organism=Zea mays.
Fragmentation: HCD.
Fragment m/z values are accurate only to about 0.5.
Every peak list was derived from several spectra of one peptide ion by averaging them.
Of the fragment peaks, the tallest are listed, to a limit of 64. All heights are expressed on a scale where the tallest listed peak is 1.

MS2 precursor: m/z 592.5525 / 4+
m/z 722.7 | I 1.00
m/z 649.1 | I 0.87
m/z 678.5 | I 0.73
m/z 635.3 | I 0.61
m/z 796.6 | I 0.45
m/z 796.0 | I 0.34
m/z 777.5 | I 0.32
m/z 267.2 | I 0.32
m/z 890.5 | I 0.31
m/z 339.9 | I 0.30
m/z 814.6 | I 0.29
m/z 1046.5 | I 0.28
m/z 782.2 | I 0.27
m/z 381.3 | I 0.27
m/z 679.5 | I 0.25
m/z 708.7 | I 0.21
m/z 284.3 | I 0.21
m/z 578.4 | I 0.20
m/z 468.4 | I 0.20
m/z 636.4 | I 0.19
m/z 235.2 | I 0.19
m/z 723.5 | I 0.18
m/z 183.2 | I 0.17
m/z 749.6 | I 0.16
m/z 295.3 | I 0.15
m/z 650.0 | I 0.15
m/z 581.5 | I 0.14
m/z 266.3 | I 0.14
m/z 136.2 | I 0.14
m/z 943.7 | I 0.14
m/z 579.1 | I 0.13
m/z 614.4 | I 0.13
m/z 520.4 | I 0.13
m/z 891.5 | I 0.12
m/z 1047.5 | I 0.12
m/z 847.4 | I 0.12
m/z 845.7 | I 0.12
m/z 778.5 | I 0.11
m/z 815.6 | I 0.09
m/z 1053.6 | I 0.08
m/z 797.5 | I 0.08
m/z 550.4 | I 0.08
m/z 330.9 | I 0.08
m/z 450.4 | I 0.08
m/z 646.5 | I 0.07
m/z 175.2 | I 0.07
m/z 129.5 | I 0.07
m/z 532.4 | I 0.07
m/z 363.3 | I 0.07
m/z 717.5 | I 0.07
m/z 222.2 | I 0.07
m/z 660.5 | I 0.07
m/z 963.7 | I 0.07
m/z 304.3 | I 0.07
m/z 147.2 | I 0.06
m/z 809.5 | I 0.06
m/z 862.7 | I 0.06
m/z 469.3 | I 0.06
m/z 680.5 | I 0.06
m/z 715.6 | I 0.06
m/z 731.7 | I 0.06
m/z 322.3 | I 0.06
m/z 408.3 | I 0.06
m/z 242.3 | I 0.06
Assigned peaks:
- y1 +K, 147.2
- y2 +H, 284.3
- y3 +P, 381.3
- y4 +S, 468.4
- y5 +I, 581.5
- y6 +P, 678.5
- y6^2, 339.9
- y7 +V, 777.5
- b2 +FR, 304.3
- b4 +TD, 520.4
- b5 +D, 635.3
- b7 +PD, 847.4
- b9 +QA, 1046.5
- b11^2 +HL, 649.1
- b12^2 +F, 722.7
- b13^2 +F, 796.0
- b14^2 +V, 845.7
- y2-H2O, 266.3
- y2-NH3, 267.2
- y3-H2O, 363.3
- y4-H2O, 450.4
- y6-H2O, 660.5
- y9-H2O, 1053.6
- y14-H2O^2, 809.5
- y4+i, 469.3
- b5+i, 636.4
- y6+i, 679.5
- y7+i, 778.5
- b9+i, 1047.5
Shortlist:
  FRTDDPDQAHLFFVPISPHK [confident]
Modifications: none | Chemical formula: C110H159N29O30 | Share of listed intensity explained: 61% | Cleavages seen: 14 of 19 | Residues whose order the peaks leave open: F1-R2, T3-D4, P6-D7, Q8-A9, H10-L11